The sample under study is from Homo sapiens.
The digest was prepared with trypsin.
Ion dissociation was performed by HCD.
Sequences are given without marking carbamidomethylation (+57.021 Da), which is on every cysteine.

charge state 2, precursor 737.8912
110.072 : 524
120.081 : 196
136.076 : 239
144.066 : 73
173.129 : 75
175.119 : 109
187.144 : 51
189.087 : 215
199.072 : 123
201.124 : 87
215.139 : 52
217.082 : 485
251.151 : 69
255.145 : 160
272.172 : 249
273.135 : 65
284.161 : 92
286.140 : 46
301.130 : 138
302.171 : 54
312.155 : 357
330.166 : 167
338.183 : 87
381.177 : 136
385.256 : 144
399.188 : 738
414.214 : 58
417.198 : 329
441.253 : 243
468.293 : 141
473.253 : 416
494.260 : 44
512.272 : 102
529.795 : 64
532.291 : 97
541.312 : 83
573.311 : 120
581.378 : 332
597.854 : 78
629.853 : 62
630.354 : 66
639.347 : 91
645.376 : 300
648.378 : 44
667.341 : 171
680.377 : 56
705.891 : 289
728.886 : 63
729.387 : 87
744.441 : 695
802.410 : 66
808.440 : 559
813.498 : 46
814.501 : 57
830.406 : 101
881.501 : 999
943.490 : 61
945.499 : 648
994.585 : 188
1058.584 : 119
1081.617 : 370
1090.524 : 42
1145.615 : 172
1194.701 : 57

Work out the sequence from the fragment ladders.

Given a precursor m/z of 737.8912 and a charge of 2+, the neutral mass equals 1473.768 Da.

Take water plus a proton (19.018) as the start and read the y series from the C-terminus:
y1 175.119: +156.101 = R
y2 272.172: +97.053 = P
y3 385.256: +113.084 = L/I
y4 532.291: +147.035 = M(+15.99)
y5 645.376: +113.085 = L/I
y6 808.440: +163.064 = Y
y7 945.499: +137.059 = H
y8 1058.584: +113.085 = L/I
y9 1145.615: +87.031 = S
From the last y ion to the whole peptide (MH+): 329.16 = a stretch of undetermined residues

In the b series, reading runs from the N-terminus and begins at a proton (1.007):
b2 217.082: +216.075 = tentatively D + T, or E + S, order unknown
b3 330.166: +113.084 = L/I
b4 417.198: +87.032 = S
b6 667.341: +250.143 = tentatively H + L/I, order unknown
b7 830.406: +163.065 = Y
b8 943.490: +113.084 = L/I
b9 1090.524: +147.034 = M(+15.99)
Mass difference, last b ion to MH+ minus H2O: 366.24 = a stretch of undetermined residues

These steps get as far as <216.075>LSLHYLM(+15.99)LPR, leaving the gaps open. Mass does not tell L from I, so L stands for either.

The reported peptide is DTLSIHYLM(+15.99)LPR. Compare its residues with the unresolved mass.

216.075 Da is DT, whose residues add up to 216.075.
Peptide mass: 1473.765 Da (calculated).

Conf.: near certain
Fragment annotation:
175.119  y1
272.172  y2
385.256  y3
532.291  y4
645.376  y5
808.440  y6
945.499  y7
473.253  y7++
1058.584  y8
529.795  y8++
1145.615  y9
573.311  y9++
629.853  y10++
680.377  y11++
217.082  b2
330.166  b3
417.198  b4
667.341  b6
830.406  b7
943.490  b8
1090.524  b9
255.145  y2-NH3
468.293  y4-CH4SO
581.378  y5-CH4SO
744.441  y6-CH4SO
881.501  y7-CH4SO
441.253  y7-CH4SO++
994.585  y8-CH4SO
1081.617  y9-CH4SO
541.312  y9-CH4SO++
1194.701  y10-CH4SO
597.854  y10-CH4SO++
648.378  y11-CH4SO++
199.072  b2-H2O
312.155  b3-H2O
399.188  b4-H2O
512.272  b5-H2O
189.087  a2
302.171  a3
639.347  a6
802.410  a7
705.891  parent-CH4SO++
728.886  parent-H2O++
173.129  int(LS-CO)
187.144  int(TL-CO)
201.124  int(LS)
215.139  int(TL)
251.151  int(IH)
273.135  int(HY-CO)
301.130  int(HY)
338.183  int(SIH)
414.214  int(IHY)
110.072  immonium H
136.076  immonium Y
630.354  y10++ isotope
729.387  parent-H2O++ isotope